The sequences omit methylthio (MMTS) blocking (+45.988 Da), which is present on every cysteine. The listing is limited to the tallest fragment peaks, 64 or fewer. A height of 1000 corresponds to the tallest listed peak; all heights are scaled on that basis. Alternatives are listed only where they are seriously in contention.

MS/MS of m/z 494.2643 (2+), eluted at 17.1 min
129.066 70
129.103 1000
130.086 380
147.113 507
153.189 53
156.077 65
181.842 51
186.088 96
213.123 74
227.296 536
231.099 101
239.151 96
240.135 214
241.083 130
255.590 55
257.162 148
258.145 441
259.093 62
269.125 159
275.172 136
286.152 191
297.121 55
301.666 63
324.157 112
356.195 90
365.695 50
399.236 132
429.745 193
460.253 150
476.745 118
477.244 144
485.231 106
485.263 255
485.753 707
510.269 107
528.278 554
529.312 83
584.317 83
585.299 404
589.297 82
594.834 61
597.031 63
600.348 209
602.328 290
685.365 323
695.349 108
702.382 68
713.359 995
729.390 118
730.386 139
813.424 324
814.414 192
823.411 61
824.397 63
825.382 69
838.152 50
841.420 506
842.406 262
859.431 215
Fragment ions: 147.11 [y1 +K], 275.17 [y2 +Q], 460.25 [y4 +GQ], 589.30 [y5 +E], 702.38 [y6 +I], 429.75 [y7^2 +R], 286.15 [b2 +ER], 399.24 [b3 +I], 528.28 [b4 +E], 585.30 [b5 +G], 713.36 [b6 +Q], 841.42 [b7 +Q], 129.10 [y1-H2O], 130.09 [y1-NH3], 257.16 [y2-H2O], 258.15 [y2-NH3], 269.13 [b2-NH3], 510.27 [b4-H2O], 695.35 [b6-H2O], 823.41 [b7-H2O], 824.40 [b7-NH3], 685.37 [a6], 813.42 [a7], 485.26 [parent-H2O^2], 485.75 [parent-NH3^2], 186.09 [internal GQ]
Ranking:
- ERIEGQQK | near certain
Formula: C40H70N14O15 | Calculated mass: 986.5145 Da | Error: -0.5 ppm | Intensity explained: 66% | Bond coverage: 7 of 7 | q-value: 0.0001 | Neutral mass: 986.514 Da | Residues the ladder does not order: none

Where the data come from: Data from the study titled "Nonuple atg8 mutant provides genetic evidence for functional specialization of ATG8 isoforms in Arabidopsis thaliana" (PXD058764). Species sampled: Arabidopsis thaliana. Conditions of this sample: strain: Col-0; material: seedlings, 7-day-old; extract: streptavidin pull-down of biotinylated proteins, on-bead trypsin digest. The peptides come from proteins digested with trypsin. Spectra were recorded on Orbitrap Exploris 480 using HCD fragmentation.